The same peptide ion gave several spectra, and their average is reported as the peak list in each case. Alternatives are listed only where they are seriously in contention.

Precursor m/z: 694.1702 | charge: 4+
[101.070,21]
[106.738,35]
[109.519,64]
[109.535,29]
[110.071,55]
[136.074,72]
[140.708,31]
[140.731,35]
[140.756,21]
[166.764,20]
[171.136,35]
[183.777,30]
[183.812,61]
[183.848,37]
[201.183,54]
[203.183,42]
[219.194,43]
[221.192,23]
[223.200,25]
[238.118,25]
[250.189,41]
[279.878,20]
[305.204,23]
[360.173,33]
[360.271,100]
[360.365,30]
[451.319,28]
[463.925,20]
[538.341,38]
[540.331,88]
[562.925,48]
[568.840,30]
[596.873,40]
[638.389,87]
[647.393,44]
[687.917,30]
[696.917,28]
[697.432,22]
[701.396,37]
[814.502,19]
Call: [+304.2054]-NK[+304.2054]IDITVPTGAQIIYSK[+304.2054]
Certainty: high, 99%
Could also be: none in contention
Calculated mass: 2772.6517 Da | Residues whose order the peaks leave open: N1-D4, P8-I13
Fragment annotation: b4++ (540.33), b6-H2O++ (638.39), imm. Y (136.07), b6++ (647.39), b5++ (596.87), y2 (538.34), y3 (701.40), b7-H2O++ (687.92), y1 (451.32), b7++ (696.92), tag ion (305.20), imm. Q (101.07), y4 (814.50)

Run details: Derived from Arabidopsis thaliana. The peptide ions were fragmented by HCD.